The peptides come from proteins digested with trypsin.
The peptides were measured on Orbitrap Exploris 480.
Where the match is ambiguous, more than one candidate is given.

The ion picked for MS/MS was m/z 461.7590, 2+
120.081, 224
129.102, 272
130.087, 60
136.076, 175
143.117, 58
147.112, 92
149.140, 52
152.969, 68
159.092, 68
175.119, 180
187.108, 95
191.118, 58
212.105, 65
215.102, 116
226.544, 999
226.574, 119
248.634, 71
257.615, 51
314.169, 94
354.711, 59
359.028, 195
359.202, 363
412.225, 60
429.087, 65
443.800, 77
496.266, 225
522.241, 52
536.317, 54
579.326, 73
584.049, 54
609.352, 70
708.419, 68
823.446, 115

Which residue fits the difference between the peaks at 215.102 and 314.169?
The gap is 99.067, which matches valine (V), residue mass 99.068.

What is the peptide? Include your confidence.
VDVLHPSR (prob. 99%)

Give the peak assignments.
359.20: y(3)
496.27: y(4)
175.12: y(1)
215.10: b(2)
823.45: y(7)
187.11: a(2)
314.17: b(3)
248.63: y(4)²⁺
609.35: y(5)
708.42: y(6)
412.23: y(7)²⁺
354.71: y(6)²⁺

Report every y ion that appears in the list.
y1, y3, y4, y5, y6 and y7.

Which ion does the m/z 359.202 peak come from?
The peak at m/z 359.202 is y(3): the last 3 residues (PSR), charge 1+.

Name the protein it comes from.
40S ribosomal protein S24 (DAEQUDRAFT_149, A0A165UAM8, Daedalea quercina), residues 28 to 35; number of other genes with the same peptide: 1.

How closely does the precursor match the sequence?
The calculated m/z equals 461.7589; accordingly, the error equals +0.3 ppm.